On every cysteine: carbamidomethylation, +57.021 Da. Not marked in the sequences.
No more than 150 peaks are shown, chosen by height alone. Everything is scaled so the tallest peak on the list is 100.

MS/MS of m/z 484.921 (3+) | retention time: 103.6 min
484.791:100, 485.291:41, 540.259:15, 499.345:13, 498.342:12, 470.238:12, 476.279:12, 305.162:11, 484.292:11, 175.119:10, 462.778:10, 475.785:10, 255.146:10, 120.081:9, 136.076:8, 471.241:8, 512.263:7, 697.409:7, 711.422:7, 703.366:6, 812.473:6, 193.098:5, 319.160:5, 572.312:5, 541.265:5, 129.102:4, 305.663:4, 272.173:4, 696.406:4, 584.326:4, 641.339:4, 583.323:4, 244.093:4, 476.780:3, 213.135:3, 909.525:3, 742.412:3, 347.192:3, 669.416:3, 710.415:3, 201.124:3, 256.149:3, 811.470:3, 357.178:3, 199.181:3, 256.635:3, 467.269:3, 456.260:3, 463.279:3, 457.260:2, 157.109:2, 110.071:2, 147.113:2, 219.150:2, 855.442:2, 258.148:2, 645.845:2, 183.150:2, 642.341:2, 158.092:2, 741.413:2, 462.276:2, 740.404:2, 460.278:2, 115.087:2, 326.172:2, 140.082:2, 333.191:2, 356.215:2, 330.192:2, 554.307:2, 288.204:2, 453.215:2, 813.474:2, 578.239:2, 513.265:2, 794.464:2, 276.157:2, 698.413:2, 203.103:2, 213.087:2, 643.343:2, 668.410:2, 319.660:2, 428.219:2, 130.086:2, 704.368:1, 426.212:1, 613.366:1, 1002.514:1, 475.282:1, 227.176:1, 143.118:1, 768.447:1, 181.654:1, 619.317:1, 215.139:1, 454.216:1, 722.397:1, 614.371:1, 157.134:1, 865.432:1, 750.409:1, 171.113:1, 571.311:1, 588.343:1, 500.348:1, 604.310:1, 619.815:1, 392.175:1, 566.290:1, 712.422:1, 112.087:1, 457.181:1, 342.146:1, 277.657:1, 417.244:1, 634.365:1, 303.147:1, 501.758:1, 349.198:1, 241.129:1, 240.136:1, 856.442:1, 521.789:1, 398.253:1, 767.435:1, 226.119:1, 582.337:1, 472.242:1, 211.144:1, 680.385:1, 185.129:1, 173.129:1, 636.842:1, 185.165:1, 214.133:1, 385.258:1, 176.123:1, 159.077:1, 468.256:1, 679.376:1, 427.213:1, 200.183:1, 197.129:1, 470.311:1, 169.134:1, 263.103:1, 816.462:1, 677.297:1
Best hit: YRGYPIDQLAEK, almost certain, 99%
PTMs: none | Molecular formula: C66H101N17O20 | Calculated mass: 1451.7409 Da | Explained intensity: 13% | Protein match: Citrate synthase 1 (gltA2, P9WPD5) | Residues: 71-82 | Order not fixed by the main ion series: Y1-Y4
Peaks accounted for: 112.087 [R-NH3 immonium] | 129.102 [y1-H2O] | 130.086 [y1-NH3] | 136.076 [Y immonium] | 147.113 [y1] | 258.148 [y2-H2O] | 276.157 [y2] | 303.147 [b2-NH3] | 319.160 [b5(2+)] | 319.660 [b5(2+) isotope] | 347.192 [y3] | 349.198 [a3] | 460.278 [y4] | 512.263 [a4] | 513.265 [a4 isotope] | 540.259 [b4] | 541.265 [b4 isotope] | 571.311 [y5-NH3] | 588.343 [y5] | 636.842 [y11-NH3(2+)] | 703.366 [y6] | 704.368 [y6 isotope] | 865.432 [b7]
Likely also present: RTPDLLPR, 2+, precursor 484.29. Ions: 175.119 [y1] | 272.173 [y2] | 385.258 [y3] | 470.238 [b4] | 498.342 [y4] | 583.323 [b5] | 613.366 [y5] | 696.406 [b6] | 811.470 [y7]

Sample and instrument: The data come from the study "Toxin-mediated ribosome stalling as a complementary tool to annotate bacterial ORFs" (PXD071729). The origin of the sample is Mycobacterium tuberculosis H37Rv. Digestion enzyme: trypsin. The experiment used Orbitrap Eclipse as its mass spectrometer.